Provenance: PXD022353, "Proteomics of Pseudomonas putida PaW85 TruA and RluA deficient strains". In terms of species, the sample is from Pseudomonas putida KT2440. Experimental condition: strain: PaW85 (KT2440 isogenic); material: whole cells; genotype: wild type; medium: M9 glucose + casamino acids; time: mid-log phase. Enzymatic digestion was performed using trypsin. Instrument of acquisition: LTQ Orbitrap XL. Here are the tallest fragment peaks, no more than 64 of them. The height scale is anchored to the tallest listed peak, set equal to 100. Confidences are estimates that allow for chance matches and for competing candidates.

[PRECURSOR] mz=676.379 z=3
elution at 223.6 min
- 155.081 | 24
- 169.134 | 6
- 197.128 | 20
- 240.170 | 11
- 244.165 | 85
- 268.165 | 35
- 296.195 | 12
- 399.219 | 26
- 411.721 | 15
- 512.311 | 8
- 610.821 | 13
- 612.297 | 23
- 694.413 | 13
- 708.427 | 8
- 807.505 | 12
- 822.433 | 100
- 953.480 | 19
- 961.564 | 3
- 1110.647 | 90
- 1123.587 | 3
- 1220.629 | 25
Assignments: 612.30 is y5, 822.43 is y7 +PI, 411.72 is y7²⁺, 953.48 is y8 +M, 1123.59 is y10 +GI, 1220.63 is y11 +P, 610.82 is y11²⁺, 399.22 is b4, 512.31 is b5 +I, 708.43 is b7 +PV, 807.51 is b8 +V, 961.56 is b10 +PG, 155.08 is int PG, 169.13 is int PV-CO, 197.13 is int PV, 268.17 is int PGI, 296.20 is int PVV
Suggested sequence: LGVEIPVVPGIMPITNYSK, 0.99
Modified residues: none
Explained intensity: 64%
Backbone bonds with an ion: 9 of 18
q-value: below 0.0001
Observed mass: 2026.115 Da
Residues the ladder does not order: L1-E4, P6-V7, P13-I14, T15-K19